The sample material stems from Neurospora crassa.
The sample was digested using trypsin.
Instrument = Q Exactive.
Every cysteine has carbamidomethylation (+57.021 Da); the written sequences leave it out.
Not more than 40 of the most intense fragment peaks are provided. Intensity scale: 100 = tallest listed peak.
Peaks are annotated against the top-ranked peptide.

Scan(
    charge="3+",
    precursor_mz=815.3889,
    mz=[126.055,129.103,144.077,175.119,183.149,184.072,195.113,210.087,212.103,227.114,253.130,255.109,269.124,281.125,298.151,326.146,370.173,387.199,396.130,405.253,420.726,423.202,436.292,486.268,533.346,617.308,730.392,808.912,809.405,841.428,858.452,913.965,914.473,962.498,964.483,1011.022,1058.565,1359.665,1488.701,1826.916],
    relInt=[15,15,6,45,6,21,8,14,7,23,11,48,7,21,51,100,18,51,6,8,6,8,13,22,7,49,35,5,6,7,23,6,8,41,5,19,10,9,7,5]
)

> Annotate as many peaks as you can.
* 326.146 = b(5)-H3PO4
* 387.199 = y(3)
* 617.308 = y(5)
* 255.109 = b(4)-H3PO4
* 175.119 = y(1)
* 962.498 = y(17)++
* 730.392 = y(6)
* 858.452 = y(7)
* 486.268 = y(4)
* 184.072 = b(3)-H3PO4
* 1011.022 = y(18)++
* 370.173 = y(3)-NH3
* 436.292 = internal PPLK
* 1058.565 = y(9)
* 1359.665 = y(12)
* 405.253 = internal PPPL
* 195.113 = internal PP
* 914.473 = y(16)++ M+1
* 423.202 = b(6)-H3PO4
* 1488.701 = y(13)
* 533.346 = internal PPPLK
* 841.428 = y(7)-NH3
* 913.965 = y(16)++
* 420.726 = y(7)-H2O++

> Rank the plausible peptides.
GGS(ph)AAPPPLKEGEDSLQIMVPDR
ID confidence: 0.99